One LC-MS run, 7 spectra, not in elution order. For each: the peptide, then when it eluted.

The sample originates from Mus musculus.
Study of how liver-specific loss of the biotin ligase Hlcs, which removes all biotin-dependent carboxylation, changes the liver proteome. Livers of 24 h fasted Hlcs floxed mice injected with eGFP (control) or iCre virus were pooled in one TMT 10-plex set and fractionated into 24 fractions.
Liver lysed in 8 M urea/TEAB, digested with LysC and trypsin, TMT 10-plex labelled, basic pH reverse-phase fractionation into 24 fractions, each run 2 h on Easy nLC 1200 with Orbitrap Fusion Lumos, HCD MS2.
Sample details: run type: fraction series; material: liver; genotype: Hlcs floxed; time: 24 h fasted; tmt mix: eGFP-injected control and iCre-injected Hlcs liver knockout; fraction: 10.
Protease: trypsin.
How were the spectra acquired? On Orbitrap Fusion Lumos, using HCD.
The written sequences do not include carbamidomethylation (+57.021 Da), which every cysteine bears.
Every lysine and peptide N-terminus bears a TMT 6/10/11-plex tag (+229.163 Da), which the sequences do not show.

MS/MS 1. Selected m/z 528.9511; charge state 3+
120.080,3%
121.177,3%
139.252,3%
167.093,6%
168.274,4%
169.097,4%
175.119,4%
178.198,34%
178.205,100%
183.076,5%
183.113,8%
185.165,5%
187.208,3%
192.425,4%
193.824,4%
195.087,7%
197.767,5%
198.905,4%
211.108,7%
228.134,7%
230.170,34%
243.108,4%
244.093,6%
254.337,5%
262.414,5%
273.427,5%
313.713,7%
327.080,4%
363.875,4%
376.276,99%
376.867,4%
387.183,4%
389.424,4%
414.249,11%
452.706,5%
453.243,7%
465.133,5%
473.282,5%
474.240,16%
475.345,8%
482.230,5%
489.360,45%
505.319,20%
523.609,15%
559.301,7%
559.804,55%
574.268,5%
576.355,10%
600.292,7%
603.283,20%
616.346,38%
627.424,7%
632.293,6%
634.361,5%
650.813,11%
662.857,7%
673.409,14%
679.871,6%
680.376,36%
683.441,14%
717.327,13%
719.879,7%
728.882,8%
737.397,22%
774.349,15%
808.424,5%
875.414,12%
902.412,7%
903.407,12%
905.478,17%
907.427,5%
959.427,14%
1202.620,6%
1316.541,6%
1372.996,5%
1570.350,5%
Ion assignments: y1 at 376.28, y2 at 489.36, y3 2+ at 313.71, y4 at 683.44, b2 at 474.24, b3 at 603.28, b4 at 717.33, b5 at 774.35, b6 at 902.41, b7 at 959.43, internal GQG at 243.11, cleaved tag at 230.17
Call: EDENGQGHLK
Certainty: secure
Runners-up: nothing close
Retention time: 23.5 min

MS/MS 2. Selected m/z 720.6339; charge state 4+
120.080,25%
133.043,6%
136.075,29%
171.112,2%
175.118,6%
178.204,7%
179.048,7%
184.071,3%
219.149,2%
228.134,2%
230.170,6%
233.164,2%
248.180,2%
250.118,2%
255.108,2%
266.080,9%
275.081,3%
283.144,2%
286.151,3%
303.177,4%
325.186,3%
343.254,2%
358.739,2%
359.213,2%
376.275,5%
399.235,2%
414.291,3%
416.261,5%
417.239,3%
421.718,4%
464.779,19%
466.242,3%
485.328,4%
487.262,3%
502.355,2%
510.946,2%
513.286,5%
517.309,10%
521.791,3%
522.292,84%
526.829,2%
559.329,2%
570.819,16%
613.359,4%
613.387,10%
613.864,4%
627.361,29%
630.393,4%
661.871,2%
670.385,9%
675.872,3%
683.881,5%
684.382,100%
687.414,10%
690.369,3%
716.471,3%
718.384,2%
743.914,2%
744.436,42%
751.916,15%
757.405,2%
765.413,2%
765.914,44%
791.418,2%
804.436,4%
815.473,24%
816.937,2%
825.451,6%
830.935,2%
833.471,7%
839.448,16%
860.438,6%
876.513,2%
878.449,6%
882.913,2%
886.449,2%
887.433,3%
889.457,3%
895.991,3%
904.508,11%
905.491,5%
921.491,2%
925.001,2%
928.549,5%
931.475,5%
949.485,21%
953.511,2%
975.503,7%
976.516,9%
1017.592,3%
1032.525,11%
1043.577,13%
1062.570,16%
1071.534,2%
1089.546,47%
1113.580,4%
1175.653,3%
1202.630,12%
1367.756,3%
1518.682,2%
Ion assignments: y1 at 175.12, y3 at 303.18, y4 at 416.26, y5 at 517.31, y6 at 630.39, y7 at 687.41, y8 at 744.44, y9 at 815.47, y10 at 975.50, y11 at 1032.53, y12 at 1089.55, y13 at 1202.63, b1 at 359.21, b2 at 716.47, b2 2+ at 358.74, b4 at 928.55, b4 2+ at 464.78, b5 at 1043.58, b5 2+ at 522.29, b6 2+ at 570.82, b7 2+ at 627.36, b8 at 1367.76, b8 2+ at 684.38, b9 2+ at 765.91, b10 2+ at 839.45, b11 2+ at 895.99, y3-NH3 at 286.15, y4-NH3 at 399.24, y7-NH3 at 670.39, y12-H2O at 1071.53, b5-H2O 2+ at 513.29, b8-NH3 2+ at 675.87, b9-NH3 2+ at 757.41, b10-NH3 2+ at 830.94, internal IG at 171.11, internal LN at 228.13, internal GGC at 275.08, internal PLN at 325.19, immonium F at 120.08, immonium C(cam) at 133.04, immonium Y at 136.08, cleaved tag at 230.17
Call: EKPDDPLNYFIGGCAGGLTLGAR
Certainty: secure
Runners-up: nothing close
Retention time: 70.1 min

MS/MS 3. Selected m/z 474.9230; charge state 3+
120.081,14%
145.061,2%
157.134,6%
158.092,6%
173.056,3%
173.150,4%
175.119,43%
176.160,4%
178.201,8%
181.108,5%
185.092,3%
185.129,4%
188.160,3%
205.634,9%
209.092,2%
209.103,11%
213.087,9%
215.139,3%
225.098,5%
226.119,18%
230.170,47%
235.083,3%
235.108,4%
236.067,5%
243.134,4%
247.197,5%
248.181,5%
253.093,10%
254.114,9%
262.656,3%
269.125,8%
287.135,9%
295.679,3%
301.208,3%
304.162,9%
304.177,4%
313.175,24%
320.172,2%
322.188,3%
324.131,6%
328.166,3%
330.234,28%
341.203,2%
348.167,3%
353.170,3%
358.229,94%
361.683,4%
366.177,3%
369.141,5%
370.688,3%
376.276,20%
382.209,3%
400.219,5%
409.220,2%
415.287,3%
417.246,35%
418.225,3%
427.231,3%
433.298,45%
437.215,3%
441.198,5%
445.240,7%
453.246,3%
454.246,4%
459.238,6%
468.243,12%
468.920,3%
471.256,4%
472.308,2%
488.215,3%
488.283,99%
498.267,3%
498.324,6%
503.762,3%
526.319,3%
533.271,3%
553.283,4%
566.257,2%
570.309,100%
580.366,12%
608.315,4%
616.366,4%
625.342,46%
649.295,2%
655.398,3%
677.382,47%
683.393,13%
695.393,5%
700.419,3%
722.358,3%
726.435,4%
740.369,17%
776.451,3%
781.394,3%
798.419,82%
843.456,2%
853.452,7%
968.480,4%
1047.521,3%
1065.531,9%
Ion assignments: y1 at 175.12, y2 at 304.16, y3 at 417.25, y4 at 488.28, y5 at 625.34, y5 2+ at 313.18, y6 at 740.37, y6 2+ at 370.69, y7 at 853.45, y7 2+ at 427.23, y8 at 968.48, y9 at 1065.53, y9 2+ at 533.27, b1 at 358.23, b3 at 570.31, b4 at 683.39, b5 at 798.42, b6 2+ at 468.24, b7 2+ at 503.76, y1-NH3 at 158.09, y2-NH3 at 287.14, y3-NH3 at 400.22, y4-NH3 at 471.26, y5-NH3 at 608.32, y6-H2O at 722.36, y6-H2O 2+ at 361.68, y7-H2O 2+ at 418.23, y9-H2O at 1047.52, b3-NH3 at 553.28, b5-NH3 at 781.39, b6-H2O 2+ at 459.24, a1 at 330.23, a4 at 655.40, p-H2O 3+ at 468.92, internal AL-CO at 157.13, internal HA-CO at 181.11, internal PD-CO at 185.09, internal AL at 185.13, internal HA at 209.10, internal PD at 213.09, internal LE-CO at 215.14, internal DH-CO at 225.10, internal LE at 243.13, internal DH at 253.09, internal HAL at 322.19, internal DHA at 324.13, internal LDH at 366.18, internal LDHA at 437.22, internal PDLD at 441.20, internal PDLDHA at 649.30, cleaved tag at 230.17
Call: QPDLDHALER
Certainty: secure
Runners-up: nothing close
Retention time: 41.0 min

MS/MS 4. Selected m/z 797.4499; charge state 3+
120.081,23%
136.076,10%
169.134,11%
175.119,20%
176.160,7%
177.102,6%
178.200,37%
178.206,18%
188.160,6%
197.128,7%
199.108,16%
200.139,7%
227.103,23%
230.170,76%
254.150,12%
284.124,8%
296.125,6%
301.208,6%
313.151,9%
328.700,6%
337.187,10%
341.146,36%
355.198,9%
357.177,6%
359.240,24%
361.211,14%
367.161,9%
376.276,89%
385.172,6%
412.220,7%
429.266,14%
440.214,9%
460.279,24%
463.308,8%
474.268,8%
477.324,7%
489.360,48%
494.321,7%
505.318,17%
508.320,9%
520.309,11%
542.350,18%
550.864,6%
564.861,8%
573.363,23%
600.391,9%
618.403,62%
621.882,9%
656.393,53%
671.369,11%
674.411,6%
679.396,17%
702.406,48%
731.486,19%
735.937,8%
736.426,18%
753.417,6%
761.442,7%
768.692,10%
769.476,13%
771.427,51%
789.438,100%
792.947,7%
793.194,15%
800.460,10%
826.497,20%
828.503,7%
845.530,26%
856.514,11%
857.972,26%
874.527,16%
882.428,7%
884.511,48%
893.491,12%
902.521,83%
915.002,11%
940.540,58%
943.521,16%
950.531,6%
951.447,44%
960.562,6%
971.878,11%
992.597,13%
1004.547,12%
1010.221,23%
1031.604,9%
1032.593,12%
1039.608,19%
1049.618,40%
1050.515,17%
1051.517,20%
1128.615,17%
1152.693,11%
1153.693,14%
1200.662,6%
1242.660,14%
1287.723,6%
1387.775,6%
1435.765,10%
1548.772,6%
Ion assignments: y1 at 376.28, y2 at 489.36, y3 at 618.40, y4 at 731.49, y5 at 845.53, y6 at 992.60, y7 at 1049.62, b1 at 361.21, b2 at 460.28, b3 at 573.36, b4 at 702.41, b5 at 789.44, b6 at 902.52, b8 at 1128.62, b9 at 1242.66, y3-H2O at 600.39, y5-NH3 at 828.50, y7-H2O at 1031.60, y7-NH3 at 1032.59, y12-NH3 2+ at 792.95, b5-H2O at 771.43, b6-H2O at 884.51, a4 at 674.41, a5 at 761.44, a6 at 874.53, internal PE-CO at 199.11, internal PE at 227.10, internal PEN at 341.15, internal NIE at 357.18, internal PENV at 440.21, immonium F at 120.08, cleaved tag at 230.17
Call: MVLESLPENVGFNIEIK
Certainty: secure
Runners-up: nothing close
Retention time: 74.2 min

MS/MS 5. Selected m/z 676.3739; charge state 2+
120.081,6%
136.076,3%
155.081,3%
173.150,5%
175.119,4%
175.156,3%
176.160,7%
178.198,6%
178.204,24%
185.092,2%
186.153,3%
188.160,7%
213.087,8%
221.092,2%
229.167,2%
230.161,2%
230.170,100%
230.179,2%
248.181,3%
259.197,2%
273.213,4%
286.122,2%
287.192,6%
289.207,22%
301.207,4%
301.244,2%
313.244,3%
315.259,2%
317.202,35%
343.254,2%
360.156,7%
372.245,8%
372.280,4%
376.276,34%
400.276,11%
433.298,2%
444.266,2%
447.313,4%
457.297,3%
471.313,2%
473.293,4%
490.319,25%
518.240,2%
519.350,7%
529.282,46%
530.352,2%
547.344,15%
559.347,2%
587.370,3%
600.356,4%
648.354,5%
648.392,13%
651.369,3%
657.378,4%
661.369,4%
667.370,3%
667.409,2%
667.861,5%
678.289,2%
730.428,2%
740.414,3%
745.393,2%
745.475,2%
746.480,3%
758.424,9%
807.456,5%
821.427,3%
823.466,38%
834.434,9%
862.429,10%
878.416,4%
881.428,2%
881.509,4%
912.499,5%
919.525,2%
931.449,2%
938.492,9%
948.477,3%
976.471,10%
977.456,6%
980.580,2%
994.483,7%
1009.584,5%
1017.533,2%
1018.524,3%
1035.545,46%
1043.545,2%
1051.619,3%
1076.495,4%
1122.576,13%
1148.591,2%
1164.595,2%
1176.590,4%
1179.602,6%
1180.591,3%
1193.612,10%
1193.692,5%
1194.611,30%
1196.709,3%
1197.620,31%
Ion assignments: y1 at 376.28, y2 at 490.32, y4 at 823.47, y5 at 938.49, y6 at 1035.55, b1 at 317.20, b3 at 529.28, b5 at 862.43, b6 at 976.47, y2-NH3 at 473.29, y6-H2O at 1017.53, y6-NH3 at 1018.52, a1 at 289.21, a5 at 834.43, a6 at 948.48, p-H2O 2+ at 667.37, p-NH3 2+ at 667.86, internal PDF at 360.16, immonium F at 120.08, cleaved tag at 230.17
Call: SPDFWNK
Certainty: probable
Runners-up: nothing close
Retention time: 57.8 min

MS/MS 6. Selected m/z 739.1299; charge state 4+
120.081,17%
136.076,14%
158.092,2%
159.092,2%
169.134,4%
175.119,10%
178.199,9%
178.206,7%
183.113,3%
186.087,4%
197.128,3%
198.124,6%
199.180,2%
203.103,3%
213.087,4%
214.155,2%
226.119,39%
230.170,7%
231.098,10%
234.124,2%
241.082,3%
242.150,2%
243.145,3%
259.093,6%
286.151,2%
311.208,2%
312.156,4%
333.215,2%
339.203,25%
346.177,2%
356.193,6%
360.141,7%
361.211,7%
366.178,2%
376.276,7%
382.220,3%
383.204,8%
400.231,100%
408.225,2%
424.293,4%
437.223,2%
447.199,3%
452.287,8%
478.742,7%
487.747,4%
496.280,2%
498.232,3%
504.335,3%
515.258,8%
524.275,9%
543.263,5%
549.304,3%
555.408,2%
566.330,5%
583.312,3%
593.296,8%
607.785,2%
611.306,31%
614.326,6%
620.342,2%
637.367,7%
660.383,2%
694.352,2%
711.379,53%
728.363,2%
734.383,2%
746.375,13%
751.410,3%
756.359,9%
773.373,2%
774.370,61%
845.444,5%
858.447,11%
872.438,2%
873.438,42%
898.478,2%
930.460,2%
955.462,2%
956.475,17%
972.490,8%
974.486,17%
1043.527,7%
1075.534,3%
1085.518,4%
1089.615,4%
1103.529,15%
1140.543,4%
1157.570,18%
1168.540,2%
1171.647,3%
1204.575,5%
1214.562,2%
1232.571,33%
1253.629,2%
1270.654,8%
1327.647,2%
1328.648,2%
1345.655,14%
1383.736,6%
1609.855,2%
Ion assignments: y1 at 175.12, y3 at 400.23, y4 at 515.26, y5 at 614.33, y6 at 711.38, y6 2+ at 356.19, y7 at 858.45, y8 at 972.49, y9 at 1043.53, y10 at 1157.57, y11 at 1270.65, y12 at 1383.74, b1 at 361.21, b2 at 524.28, b3 at 611.31, b4 at 774.37, b5 at 873.44, b6 at 974.49, b7 at 1103.53, b8 at 1232.57, b9 at 1345.66, y1-NH3 at 158.09, y2-NH3 at 286.15, y3-H2O at 382.22, y3-NH3 at 383.20, y4-NH3 at 498.23, y6-NH3 at 694.35, y8-NH3 at 955.46, y10-NH3 at 1140.54, y11-NH3 at 1253.63, b3-H2O at 593.30, b4-H2O at 756.36, b6-H2O at 956.48, b7-H2O at 1085.52, b8-H2O at 1214.56, b9-H2O at 1327.65, a1 at 333.22, a2 at 496.28, a3 at 583.31, a4 at 746.38, a5 at 845.44, a7 at 1075.53, a8 at 1204.58, internal PV-CO at 169.13, internal NA at 186.09, internal PV at 197.13, internal PQ-CO at 198.12, internal TE-CO at 203.10, internal DP at 213.09, internal QL-CO at 214.16, internal PQ at 226.12, internal TE at 231.10, internal EE-H2O at 241.08, internal QL at 242.15, internal EE at 259.09, internal PVD at 312.16, internal LPQ at 339.20, internal TEE at 360.14, internal NANF at 447.20, internal LPQL at 452.29, internal PQLIN at 566.33, internal PQLINA at 637.37, immonium F at 120.08, immonium Y at 136.08, cleaved tag at 230.17, b9-H2O 13C at 1328.65
Call: MYSYVTEELPQLINANFPVDPQR
Certainty: secure
Runners-up: nothing close
Retention time: 79.3 min

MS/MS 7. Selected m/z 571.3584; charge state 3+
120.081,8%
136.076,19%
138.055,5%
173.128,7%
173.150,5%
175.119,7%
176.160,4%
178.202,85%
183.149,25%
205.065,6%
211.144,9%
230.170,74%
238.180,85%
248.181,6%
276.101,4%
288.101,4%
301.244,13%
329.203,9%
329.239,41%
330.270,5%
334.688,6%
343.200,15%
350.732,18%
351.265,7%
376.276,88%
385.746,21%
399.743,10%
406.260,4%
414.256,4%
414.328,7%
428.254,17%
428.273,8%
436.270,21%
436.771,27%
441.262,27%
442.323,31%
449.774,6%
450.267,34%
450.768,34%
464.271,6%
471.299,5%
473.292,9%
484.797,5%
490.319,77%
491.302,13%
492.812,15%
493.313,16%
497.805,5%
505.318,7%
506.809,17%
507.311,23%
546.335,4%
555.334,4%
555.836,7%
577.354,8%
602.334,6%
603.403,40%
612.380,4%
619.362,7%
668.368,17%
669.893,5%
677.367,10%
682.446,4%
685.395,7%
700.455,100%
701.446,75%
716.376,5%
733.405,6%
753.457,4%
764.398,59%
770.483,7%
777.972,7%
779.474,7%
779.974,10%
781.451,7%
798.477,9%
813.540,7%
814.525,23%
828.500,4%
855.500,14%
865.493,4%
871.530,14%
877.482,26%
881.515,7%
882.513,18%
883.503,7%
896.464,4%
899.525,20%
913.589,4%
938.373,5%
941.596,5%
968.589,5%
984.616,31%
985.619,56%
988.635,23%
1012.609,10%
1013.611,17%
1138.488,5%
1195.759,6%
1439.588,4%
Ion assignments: y1 at 376.28, y2 at 490.32, y3 at 603.40, y4 at 700.46, y4 2+ at 350.73, y5 at 813.54, b4 at 685.40, b4 2+ at 343.20, b5 at 798.48, b5 2+ at 399.74, b6 at 899.53, b6 2+ at 450.27, b7 at 1012.61, b7 2+ at 506.81, b8 2+ at 555.33, y2-NH3 at 473.29, y4-H2O at 682.45, b4-NH3 at 668.37, b4-NH3 2+ at 334.69, b5-NH3 at 781.45, b6-H2O at 881.52, b6-H2O 2+ at 441.26, b7-H2O 2+ at 497.81, b8-H2O 2+ at 546.34, a5 at 770.48, a6 at 871.53, a7 at 984.62, cleaved tag at 230.17, b6 2+ 13C at 450.77
Call: RQGNLTLPLNK
Certainty: secure
Runners-up: nothing close
Retention time: 49.7 min